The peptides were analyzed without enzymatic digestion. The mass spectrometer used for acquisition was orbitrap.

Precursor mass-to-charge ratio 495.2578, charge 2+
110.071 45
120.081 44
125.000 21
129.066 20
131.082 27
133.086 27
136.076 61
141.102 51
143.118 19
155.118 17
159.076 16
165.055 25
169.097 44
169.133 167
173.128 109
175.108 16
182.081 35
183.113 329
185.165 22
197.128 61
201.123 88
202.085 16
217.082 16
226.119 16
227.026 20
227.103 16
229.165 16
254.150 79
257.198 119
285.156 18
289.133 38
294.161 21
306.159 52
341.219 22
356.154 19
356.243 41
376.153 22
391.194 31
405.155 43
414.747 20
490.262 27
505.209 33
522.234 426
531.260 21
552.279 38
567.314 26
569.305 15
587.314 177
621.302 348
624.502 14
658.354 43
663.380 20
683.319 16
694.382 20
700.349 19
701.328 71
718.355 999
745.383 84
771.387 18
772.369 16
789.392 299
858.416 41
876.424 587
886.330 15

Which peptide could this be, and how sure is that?
ISAPVSERM
Certainty: 99%

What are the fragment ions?
131.082	int. SA-CO
141.102	int. AP-CO
159.076	int. SA
169.097	int. AP
169.133	int. PV-CO
173.128	a2
183.113	b2-H2O
197.128	int. PV
201.123	b2
217.082	int. SE
254.150	b3-H2O
289.133	y2-NH3
306.159	y2
505.209	y4-NH3
522.234	y4
569.305	int. PVSER
621.302	y5
700.349	y6-H2O
701.328	y6-NH3
718.355	y6
771.387	y7-H2O
772.369	y7-NH3
789.392	y7
858.416	y8-H2O
876.424	y8